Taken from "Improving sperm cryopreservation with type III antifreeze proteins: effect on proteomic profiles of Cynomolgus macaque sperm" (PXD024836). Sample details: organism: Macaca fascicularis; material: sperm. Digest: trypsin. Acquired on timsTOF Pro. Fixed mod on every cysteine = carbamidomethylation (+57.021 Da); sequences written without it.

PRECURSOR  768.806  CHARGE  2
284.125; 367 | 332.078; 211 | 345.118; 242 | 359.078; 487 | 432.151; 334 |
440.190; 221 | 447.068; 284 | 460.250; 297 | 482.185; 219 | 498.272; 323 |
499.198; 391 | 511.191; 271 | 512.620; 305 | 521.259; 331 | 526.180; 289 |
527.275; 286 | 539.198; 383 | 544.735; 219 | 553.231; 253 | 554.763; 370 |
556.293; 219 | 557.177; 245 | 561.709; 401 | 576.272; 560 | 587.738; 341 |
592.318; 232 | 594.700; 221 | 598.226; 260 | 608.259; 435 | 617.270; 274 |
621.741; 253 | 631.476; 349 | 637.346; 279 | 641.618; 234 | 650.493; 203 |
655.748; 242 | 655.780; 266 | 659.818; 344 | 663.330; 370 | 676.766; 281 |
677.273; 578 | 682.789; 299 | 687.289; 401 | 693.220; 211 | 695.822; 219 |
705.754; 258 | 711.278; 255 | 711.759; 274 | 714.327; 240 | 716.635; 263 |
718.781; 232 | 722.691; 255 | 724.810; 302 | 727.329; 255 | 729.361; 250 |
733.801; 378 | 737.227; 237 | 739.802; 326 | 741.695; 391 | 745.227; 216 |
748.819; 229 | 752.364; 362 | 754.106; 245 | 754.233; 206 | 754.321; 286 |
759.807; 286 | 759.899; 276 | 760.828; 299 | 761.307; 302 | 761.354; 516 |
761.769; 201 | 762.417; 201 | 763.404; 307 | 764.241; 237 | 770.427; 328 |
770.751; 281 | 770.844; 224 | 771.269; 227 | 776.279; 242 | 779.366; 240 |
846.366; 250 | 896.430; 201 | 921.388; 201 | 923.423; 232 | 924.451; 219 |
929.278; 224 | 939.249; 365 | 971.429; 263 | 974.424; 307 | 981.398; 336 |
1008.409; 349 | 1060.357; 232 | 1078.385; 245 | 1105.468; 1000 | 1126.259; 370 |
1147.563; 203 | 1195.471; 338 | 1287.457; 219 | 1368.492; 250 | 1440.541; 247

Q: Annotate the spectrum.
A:
- y9, 1105.468
- y6, 761.354
- y8, 1008.409
- y10-H2O++, 587.738
- b4, 432.151
- y4, 460.250
- parent-H2O++, 759.807
- y11++, 676.766
- y12-NH3++, 711.759
- b5-H2O, 511.191
- b6-H2O, 598.226
- y12-H2O++, 711.278
- y9++, 553.231
- b3, 345.118
- b7, 776.279
- y9-NH3++, 544.735
- b11-H2O, 1287.457
- y7, 921.388

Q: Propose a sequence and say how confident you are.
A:
1. PSCSPSCWDLDGR, 99%

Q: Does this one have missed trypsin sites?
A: It has none.

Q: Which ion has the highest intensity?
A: Ion y9 is the peak at m/z 1105.468: the last 9 residues (PSCWDLDGR), charge 1+.